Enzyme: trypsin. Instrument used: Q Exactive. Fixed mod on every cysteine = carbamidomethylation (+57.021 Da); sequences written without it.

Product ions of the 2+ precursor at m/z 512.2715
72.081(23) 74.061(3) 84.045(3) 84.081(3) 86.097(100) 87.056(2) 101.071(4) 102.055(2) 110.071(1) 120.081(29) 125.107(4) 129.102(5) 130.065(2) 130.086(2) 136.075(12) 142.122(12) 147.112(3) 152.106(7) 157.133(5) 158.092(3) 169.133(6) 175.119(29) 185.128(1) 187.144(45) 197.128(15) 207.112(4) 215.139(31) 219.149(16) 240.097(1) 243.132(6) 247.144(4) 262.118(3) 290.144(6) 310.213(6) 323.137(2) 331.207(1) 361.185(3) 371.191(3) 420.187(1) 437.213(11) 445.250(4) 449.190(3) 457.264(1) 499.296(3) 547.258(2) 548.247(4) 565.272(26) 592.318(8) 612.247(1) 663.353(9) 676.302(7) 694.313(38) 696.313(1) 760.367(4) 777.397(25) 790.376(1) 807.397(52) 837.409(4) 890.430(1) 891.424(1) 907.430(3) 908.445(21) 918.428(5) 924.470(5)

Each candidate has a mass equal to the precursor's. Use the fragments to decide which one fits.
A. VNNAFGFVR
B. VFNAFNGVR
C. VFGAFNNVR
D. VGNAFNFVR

VFNAFNGVR, candidate B. For the b and y ions, the match counts are 2 for A, 9 for B, 4 for C and 2 for D.

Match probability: 99%
Annotated peaks:
m/z 175.119: y(1)
m/z 331.207: y(3)
m/z 445.250: y(4)
m/z 592.318: y(5)
m/z 663.353: y(6)
m/z 777.397: y(7)
m/z 924.470: y(8)
m/z 247.144: b(2)
m/z 361.185: b(3)
m/z 158.092: y(1)-17
m/z 760.367: y(7)-17
m/z 676.302: b(6)-17
m/z 219.149: a(2)
m/z 72.081: imm(V)
m/z 87.056: imm(N)
m/z 120.081: imm(F)
Further peaks fit a co-eluting peptide: LTLEQFDR/2 at m/z 511.27, with b(2) 215.139, y(2) 290.144, y(3) 437.213, b(4) 457.264, y(4) 565.272, y(5) 694.313, y(6) 807.397, y(7) 908.445